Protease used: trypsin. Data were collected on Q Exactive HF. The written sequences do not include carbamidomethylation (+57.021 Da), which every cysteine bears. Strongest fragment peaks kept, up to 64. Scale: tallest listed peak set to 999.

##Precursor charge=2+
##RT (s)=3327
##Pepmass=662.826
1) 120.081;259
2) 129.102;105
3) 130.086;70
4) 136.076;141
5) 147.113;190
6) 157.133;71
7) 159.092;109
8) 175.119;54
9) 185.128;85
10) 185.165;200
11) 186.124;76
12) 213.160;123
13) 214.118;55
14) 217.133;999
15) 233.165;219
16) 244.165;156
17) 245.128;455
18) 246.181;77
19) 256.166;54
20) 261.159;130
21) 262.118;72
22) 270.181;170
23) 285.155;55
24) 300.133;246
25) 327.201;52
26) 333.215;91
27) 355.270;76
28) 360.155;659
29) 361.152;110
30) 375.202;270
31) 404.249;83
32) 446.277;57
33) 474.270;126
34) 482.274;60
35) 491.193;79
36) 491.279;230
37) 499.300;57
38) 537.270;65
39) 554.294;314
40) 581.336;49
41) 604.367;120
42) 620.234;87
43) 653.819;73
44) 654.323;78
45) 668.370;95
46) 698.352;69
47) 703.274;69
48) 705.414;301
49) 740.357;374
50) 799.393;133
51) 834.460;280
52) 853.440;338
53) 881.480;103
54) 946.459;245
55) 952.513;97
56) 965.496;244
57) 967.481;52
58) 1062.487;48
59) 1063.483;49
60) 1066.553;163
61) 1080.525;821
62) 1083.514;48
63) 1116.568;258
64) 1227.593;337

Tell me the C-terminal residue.
Lysine (K)

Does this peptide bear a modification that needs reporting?
Modifications to report: none.

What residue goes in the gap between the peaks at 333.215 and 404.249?
Gap 71.034: alanine (A), residue mass 71.037.

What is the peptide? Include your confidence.
  PFDMETISASVK	firm

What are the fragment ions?
a2 at 217.13, y10 at 1080.53, b3 at 360.16, b2 at 245.13, y11 at 1227.59, y7 at 705.41, y8 at 834.46, F immonium at 120.08, y9 at 965.50, y5 at 491.28, y1 at 147.11, y6 at 604.37, y1-18 at 129.10, y3 at 333.22, b5 at 620.23, y4 at 404.25, b4 at 491.19, p-18(2+) M+1 at 654.32, y2 at 246.18, p-18(2+) at 653.82, y1-17 at 130.09, b6-18 at 703.27